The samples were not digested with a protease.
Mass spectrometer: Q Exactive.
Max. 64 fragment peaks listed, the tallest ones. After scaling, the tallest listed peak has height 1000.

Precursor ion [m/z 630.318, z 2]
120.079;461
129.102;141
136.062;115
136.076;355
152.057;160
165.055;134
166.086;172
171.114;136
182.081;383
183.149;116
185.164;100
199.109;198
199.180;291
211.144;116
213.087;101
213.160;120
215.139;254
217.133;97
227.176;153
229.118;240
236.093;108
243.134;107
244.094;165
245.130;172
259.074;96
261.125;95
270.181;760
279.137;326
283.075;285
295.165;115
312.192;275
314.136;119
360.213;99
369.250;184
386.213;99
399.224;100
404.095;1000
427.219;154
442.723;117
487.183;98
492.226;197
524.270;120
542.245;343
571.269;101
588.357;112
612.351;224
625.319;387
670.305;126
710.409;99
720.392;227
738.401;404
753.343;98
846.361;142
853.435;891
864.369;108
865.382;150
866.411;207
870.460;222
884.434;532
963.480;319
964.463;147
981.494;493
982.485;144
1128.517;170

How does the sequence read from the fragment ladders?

The neutral mass is 1258.621 Da for the 2+ precursor at m/z 630.318.

Beginning at a proton (1.007), read the b ions from the N-terminus:
b2 199.109: +198.102 = a gap (could be P + T, in either order)
b3 312.192: +113.083 = L/I
b5 524.270: +212.078 = a gap (could be D + P, in either order)
b6 625.319: +101.049 = T
b7 738.401: +113.082 = L/I
b8 853.435: +115.034 = D
b9 981.494: +128.059 = Q
b10 1128.517: +147.023 = M(+15.99)
Subtract the last b ion from the whole peptide (MH+, less water): 113.10 = L/I

So far the sequence reads (198.102 Da)L(212.078 Da)TLDQM[+15.9949]L, with masses in place of the unread parts. Each L may be isoleucine.

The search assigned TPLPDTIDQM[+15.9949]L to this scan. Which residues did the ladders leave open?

- TP: calculated 198.100, observed 198.102
- PD: calculated 212.080, observed 212.078
Total: 1258.612 Da calculated, 1258.621 Da from the precursor.

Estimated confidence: confident, 99%
Fragment ions:
| m/z | ion |
|---|---|
| 171.114 | a2 |
| 199.109 | b2 |
| 215.139 | y2-CH4SO |
| 261.125 | y2-H2O |
| 279.137 | y2 |
| 312.192 | b3 |
| 314.136 | internal PDT |
| 427.219 | internal LPDT |
| 524.270 | b5 |
| 542.245 | internal PDTID |
| 625.319 | b6 |
| 670.305 | internal PDTIDQ |
| 710.409 | a7 |
| 720.392 | b7-H2O |
| 738.401 | b7 |
| 853.435 | b8 |
| 884.434 | y8-CH4SO |
| 963.480 | b9-H2O |
| 964.463 | b9-NH3 |
| 981.494 | b9 |
| 1128.517 | b10 |